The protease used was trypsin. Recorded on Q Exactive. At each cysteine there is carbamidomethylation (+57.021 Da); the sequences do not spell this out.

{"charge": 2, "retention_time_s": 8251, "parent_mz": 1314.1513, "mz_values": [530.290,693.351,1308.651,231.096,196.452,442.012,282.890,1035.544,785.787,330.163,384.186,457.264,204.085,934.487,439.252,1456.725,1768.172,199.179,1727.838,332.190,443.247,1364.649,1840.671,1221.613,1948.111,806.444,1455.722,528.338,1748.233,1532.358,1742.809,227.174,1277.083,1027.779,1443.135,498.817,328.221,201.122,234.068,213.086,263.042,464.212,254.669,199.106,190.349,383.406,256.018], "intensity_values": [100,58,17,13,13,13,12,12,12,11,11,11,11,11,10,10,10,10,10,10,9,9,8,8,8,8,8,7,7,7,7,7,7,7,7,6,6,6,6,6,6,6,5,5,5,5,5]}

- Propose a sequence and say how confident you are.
  LITEVTQDGNTFSWTQIYPTNAK
Reliability: almost certain

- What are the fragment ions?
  {"y5": 530.290, "y6": 693.351, "y11": 1308.651, "int(TE)": 231.096, "y9": 1035.544, "int(TEV)": 330.163, "int(PTNA)": 384.186, "b4": 457.264, "y8": 934.487, "b4-H2O": 439.252, "y12 isotope": 1456.725, "a2": 199.179, "y15": 1727.838, "y3": 332.190, "int(ITEV)": 443.247, "y10": 1221.613, "y7": 806.444, "y12": 1455.722, "b2": 227.174, "b3": 328.221, "y2-NH3": 201.122, "int(TE-H2O)": 213.086, "int(PT)": 199.106}